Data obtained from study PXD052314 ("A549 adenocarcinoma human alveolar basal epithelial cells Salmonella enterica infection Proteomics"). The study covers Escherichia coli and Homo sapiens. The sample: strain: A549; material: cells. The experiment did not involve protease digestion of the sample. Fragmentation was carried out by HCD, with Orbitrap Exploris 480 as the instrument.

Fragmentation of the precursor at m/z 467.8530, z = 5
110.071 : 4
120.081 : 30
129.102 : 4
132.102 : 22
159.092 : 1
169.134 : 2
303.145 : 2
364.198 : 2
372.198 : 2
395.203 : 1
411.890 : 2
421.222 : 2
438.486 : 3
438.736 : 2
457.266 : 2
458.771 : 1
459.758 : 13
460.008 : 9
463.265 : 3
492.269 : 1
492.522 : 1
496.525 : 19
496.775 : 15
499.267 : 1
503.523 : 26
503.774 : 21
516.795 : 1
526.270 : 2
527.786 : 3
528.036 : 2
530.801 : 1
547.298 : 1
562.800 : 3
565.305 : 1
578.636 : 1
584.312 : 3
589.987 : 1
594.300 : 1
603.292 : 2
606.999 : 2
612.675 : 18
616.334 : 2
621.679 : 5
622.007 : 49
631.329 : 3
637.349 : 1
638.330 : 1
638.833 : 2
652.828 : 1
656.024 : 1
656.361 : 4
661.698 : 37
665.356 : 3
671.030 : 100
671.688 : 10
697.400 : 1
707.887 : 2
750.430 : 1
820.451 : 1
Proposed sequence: [Acetyl]-ALHVPKAPGFAQM[Oxidation]LKEGAKHF
Confidence: 90%
Modified residues: acetylation on the N-terminus and oxidation on M13
Precursor error: -0.9 ppm
Share of listed intensity explained: 11%
Bond coverage: 6 of 20
Protein: T-complex protein 1 subunit theta (CCT8, P50990)
Protein positions: 2-22
Observed mass: 2334.229 Da
Stretches of unproven order: A1-H3, P5-A7, P8-G9, A11-K19, H20-F21
Fragment matches: 120.081 -> immonium F; 110.071 -> immonium H; 463.265 -> b4; 364.198 -> b3; 526.270 -> y14+++; 638.833 -> y11++ iso1; 457.266 -> b9++; 303.145 -> y2; 638.330 -> y11++; 530.801 -> b10++; 594.300 -> y10-NH3++